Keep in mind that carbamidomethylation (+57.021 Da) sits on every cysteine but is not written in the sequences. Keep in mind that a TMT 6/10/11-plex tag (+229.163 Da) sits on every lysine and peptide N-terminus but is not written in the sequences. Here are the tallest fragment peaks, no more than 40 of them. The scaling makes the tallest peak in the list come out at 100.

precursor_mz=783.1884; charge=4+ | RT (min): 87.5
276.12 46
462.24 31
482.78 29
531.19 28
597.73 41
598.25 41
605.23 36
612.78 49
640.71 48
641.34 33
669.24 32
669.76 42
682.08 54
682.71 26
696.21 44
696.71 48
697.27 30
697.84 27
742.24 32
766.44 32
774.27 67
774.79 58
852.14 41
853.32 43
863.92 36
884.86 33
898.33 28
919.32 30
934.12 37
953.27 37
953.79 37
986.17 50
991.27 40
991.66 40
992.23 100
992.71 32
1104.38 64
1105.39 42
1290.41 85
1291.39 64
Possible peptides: {"TFKEFLLSLDDSVDETEAVKR": "high, 90%"}
Mods: only the fixed ones
Formula: C132[13C]12H232N29[15N]3O44
Monoisotopic mass: 3128.7214 Da
Precursor mass error: +1.0 ppm
Explained intensity: 23%
Measured neutral mass: 3128.724 Da
Matched peaks:
mz,ion
482.78,b4^2
531.19,y7^2
612.78,b6^2
669.76,b7^2
682.08,y10^2
853.32,y13^2
884.86,b11^2 or y19^3
934.12,y20^3
953.79,y15^2
986.17,b20^3

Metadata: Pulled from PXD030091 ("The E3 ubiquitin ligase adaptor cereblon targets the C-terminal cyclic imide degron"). Species listed for the study: Homo sapiens and Bos taurus. Recorded for this sample: strain: MM.1S; material: cells. The peptides result from digestion with trypsin. Mass spectrometer: Orbitrap Fusion Lumos. Fragmentation method: CID. The fragment scans are low resolution (about ±0.5 m/z).